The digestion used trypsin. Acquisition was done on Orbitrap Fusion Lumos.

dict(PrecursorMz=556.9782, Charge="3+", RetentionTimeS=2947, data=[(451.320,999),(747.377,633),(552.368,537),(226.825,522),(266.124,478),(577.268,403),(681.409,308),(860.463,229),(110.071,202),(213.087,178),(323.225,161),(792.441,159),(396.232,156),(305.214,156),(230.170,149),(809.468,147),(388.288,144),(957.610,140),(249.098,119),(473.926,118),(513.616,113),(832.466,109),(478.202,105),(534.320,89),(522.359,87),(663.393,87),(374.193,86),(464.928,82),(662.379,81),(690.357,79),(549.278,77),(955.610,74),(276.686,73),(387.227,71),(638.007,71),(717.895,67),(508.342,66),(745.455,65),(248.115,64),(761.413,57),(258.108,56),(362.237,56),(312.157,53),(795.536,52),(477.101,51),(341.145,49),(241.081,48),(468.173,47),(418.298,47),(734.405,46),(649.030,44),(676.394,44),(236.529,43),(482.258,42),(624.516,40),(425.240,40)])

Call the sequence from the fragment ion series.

Precursor at m/z 556.9782 and 3+, hence neutral mass 1667.913 Da.

y ions: C-terminus first, starting mass water plus a proton (19.018):
y1 451.320: +432.302 = K(+304.21)
y2 552.368: +101.048 = T
y3 681.409: +129.041 = E
y4 809.468: +128.059 = Q
Gap from the last y ion to MH+: 859.45 = a gap, not read here

The b ions, taken from the N-terminus, build up from a proton (1.007):
b2 266.124: +265.117 = a gap (could be H + Q, in either order)
b4 478.202: +212.078 = a gap (could be D + P, in either order)
b5 577.268: +99.066 = V
b6 690.357: +113.089 = L/I
b7 747.377: +57.020 = G
b8 860.463: +113.086 = L/I

Together the steps give (265.117 Da)(212.078 Da)VLGLQETK(+304.21), with each open stretch written as its mass. Leu and Ile weigh the same, so both are written L.

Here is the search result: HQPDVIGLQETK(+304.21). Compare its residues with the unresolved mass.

- HQ: calculated 265.117, observed 265.117
- PD: calculated 212.080, observed 212.078
Peptide mass: 1667.917 Da (calculated).

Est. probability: 0.99
Annotated peaks:
mz,ion
110.07,imm H
213.09,int(PD)
248.12,b2-18
249.10,b2-17
258.11,int(QE)
266.12,b2
276.69,y2(2+)
305.21,cleaved tag
312.16,int(PDV)
341.15,int(QPD)
374.19,b7(2+)
396.23,y4-18(2+)
425.24,int(PDVI)
451.32,y1
478.20,b4
482.26,int(PDVIG)
549.28,a5
552.37,y2
577.27,b5
663.39,y3-18
681.41,y3
690.36,b6
747.38,b7
792.44,y4-17
809.47,y4
832.47,a8
860.46,b8